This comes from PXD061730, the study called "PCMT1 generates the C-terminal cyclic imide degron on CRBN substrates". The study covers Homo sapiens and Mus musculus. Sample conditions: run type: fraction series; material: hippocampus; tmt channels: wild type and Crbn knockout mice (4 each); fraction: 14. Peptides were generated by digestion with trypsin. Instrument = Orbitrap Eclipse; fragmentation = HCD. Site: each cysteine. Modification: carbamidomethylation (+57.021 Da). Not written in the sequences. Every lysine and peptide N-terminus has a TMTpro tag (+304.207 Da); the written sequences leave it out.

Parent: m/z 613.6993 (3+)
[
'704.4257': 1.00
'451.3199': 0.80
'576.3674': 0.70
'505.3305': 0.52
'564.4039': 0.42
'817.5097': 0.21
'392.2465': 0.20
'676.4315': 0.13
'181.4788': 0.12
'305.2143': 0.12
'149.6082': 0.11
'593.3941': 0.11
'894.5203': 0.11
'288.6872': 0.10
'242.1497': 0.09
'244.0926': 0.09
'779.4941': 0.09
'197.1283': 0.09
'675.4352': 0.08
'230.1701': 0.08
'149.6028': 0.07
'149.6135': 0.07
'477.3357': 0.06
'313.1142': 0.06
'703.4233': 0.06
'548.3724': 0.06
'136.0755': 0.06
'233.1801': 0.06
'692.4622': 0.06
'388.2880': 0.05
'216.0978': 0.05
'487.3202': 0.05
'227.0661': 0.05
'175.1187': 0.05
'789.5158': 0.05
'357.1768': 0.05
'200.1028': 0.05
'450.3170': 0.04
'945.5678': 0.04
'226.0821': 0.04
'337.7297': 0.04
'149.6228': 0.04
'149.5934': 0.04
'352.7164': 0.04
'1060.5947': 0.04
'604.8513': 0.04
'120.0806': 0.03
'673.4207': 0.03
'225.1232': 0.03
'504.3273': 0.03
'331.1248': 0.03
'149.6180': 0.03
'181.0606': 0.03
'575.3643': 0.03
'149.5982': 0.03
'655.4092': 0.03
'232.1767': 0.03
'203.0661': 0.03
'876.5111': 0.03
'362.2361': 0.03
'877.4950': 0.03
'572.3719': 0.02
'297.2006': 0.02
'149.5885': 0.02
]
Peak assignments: {"451.3199": "y1 +K", "564.4039": "y2 +L", "692.4622": "y3 +Q", "779.4941": "y4 +S", "894.5203": "y5 +D", "392.2465": "b1 +S", "505.3305": "b2 +L", "576.3674": "b3 +A", "704.4257": "b4 +Q", "817.5097": "b5 +L", "945.5678": "b6 +Q", "1060.5947": "b7 +D", "675.4352": "y3-NH3", "876.5111": "y5-H2O", "877.4950": "y5-NH3", "487.3202": "b2-H2O", "477.3357": "a2", "548.3724": "a3", "676.4315": "a4", "789.5158": "a5", "200.1028": "int AQ", "203.0661": "int DS", "216.0978": "int SQ", "242.1497": "int QL", "244.0926": "int QD", "313.1142": "int QDS-H2O", "331.1248": "int QDS", "357.1768": "int LQD", "305.2143": "cleaved tag"}
Proposed peptide: SLAQLQDSQLK
Probability correct: 0.99
Calculated monoisotopic mass: 1838.0759 Da
Mass error: +0.1 ppm
Bonds covered: 10 of 10
Neutral mass: 1838.076 Da
Order not fixed by the main ion series: none